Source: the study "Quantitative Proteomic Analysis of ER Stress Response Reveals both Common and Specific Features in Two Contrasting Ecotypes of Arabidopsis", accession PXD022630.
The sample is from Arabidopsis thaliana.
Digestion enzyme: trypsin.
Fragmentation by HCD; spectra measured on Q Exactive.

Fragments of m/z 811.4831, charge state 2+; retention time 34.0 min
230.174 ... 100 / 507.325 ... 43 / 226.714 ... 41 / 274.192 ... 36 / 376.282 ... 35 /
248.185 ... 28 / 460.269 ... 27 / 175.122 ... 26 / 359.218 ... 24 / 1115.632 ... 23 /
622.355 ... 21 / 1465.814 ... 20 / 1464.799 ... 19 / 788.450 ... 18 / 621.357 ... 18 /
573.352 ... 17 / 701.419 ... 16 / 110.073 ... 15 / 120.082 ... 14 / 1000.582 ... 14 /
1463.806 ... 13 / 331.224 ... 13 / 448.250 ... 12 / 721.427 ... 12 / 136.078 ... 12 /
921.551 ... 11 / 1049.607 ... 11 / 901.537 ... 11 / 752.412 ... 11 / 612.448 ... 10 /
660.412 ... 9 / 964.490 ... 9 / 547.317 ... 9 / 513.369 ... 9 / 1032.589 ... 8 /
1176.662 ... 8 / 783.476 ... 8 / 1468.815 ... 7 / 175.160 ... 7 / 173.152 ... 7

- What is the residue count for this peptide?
  A total of 10 residues.

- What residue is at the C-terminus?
  K, that is, lysine.

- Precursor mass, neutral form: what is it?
  1620.952 Da = 2 × (m/z − 1.00728).

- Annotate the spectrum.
  376.282 is y1, 507.325 is y2, 622.355 is y3, 721.427 is y4, 921.551 is y6, 1049.607 is y7, 359.218 is b1, 460.269 is b2, 573.352 is b3, 701.419 is b4, 788.450 is b5, 901.537 is b6, 1115.632 is b8, 1032.589 is y7-NH3, 331.224 is a1, 230.174 is intact tag

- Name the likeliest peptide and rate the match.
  {"(tmt)-ETIQSLVDMK(tmt)": "99%"}

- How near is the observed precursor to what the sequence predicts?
  The theoretical m/z is 811.4654, which gives an error of +21.8 ppm.

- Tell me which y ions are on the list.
  y1, y2, y3, y4, y6 and y7.

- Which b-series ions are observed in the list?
  b1, b2, b3, b4, b5, b6 and b8.